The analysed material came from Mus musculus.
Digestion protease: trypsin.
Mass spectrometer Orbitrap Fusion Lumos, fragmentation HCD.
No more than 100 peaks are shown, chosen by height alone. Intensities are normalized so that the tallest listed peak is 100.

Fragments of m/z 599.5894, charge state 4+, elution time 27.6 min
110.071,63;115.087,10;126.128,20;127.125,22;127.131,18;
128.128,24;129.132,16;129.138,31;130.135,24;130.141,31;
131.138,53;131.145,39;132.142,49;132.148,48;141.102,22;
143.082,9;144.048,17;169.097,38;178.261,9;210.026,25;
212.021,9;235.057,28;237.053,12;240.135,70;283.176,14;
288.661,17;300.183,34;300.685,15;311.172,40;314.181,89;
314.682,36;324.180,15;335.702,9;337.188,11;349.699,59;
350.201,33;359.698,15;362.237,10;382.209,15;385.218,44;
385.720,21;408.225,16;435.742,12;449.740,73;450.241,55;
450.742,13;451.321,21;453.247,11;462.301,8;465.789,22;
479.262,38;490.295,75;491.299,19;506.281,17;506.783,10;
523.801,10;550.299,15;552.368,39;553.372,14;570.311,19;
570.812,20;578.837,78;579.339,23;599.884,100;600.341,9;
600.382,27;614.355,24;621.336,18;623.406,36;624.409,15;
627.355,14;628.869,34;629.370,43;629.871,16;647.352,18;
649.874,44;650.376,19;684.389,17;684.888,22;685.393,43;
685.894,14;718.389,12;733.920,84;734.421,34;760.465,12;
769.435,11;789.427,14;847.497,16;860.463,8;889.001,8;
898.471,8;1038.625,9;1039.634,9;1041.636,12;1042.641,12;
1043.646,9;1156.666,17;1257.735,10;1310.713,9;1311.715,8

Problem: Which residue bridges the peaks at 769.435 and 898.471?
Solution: The interval measures 129.036 and matches glutamate (E), residue mass 129.043.

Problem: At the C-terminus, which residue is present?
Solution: Residue: lysine (K).

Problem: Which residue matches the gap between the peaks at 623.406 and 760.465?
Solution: The two peaks differ by 137.059; this matches histidine (H), residue mass 137.059.

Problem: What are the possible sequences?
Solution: [TMTpro]-GQHAAEIQPLAQSHATK[TMTpro], probability 99%

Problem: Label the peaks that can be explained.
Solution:
mz,ion
110.071,immonium H
126.128,tag reporter
127.125,tag reporter
127.131,tag reporter
128.128,tag reporter
129.132,tag reporter
129.138,tag reporter
130.135,tag reporter
130.141,tag reporter
131.138,tag reporter
131.145,tag reporter
132.142,tag reporter
132.148,tag reporter
314.181,b3++
314.682,b3++ isotope
349.699,b4++
350.201,b4++ isotope
362.237,b1
385.218,b5++
385.720,b5++ isotope
449.740,b6++
450.241,b6++ isotope
450.742,b6++ 2nd isotope
451.321,y1
462.301,a2
490.295,b2
491.299,b2 isotope
506.281,b7++
506.783,b7++ isotope
523.801,y7++
552.368,y2
553.372,y2 isotope
570.311,b8++
570.812,b8++ isotope
623.406,y3
624.409,y3 isotope
627.355,b3
628.869,y9++
629.370,y9++ isotope
629.871,y9++ 2nd isotope
684.389,y10-NH3++
684.888,y10-NH3++ isotope
760.465,y4
769.435,b5
847.497,y5
898.471,b6